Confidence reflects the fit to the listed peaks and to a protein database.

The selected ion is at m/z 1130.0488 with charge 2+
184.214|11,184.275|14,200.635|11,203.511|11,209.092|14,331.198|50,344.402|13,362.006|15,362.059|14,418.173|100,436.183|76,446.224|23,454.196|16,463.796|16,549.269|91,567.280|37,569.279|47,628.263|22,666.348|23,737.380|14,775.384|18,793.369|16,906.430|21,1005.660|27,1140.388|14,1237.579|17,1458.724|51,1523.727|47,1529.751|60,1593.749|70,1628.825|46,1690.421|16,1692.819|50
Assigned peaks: 209.092 (b2), 331.198 (y3), 436.183 (b5-H2O), 446.224 (y4), 454.196 (b5), 549.269 (b6-H2O), 567.280 (b6), 666.348 (b7), 737.380 (b8), 775.384 (y7), 906.430 (y8), 1237.579 (y11), 1458.724 (y14-CH4SO), 1529.751 (y15-CH4SO), 1593.749 (y15), 1628.825 (y16-CH4SO), 1692.819 (y16)
Sequence: (-17.03)-QPGSTIVAGDIM(+15.99)AIMTLDDPSK (strong)
PTMs: cyclisation to pyroglutamate on the N-terminus and oxidation on M12
Elemental formula: C96H159N23O35S2
Monoisotopic mass: 2258.0810 Da
Mass error: +0.9 ppm
Share of listed intensity explained: 63%
Backbone bonds with an ion: 10 of 21
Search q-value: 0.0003
From protein: Acetyl-CoA carboxylase (ACC1, Q00955)
Residues: 753-774
Measured neutral mass: 2258.083 Da

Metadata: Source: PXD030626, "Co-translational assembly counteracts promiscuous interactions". The sample under study is from Saccharomyces cerevisiae. Sample details: material: affinity pull-down eluate. Cleavage enzyme: trypsin. Acquisition instrument: Orbitrap Fusion Lumos. Fragments with a clear isotope pattern were recalculated as singly charged ions.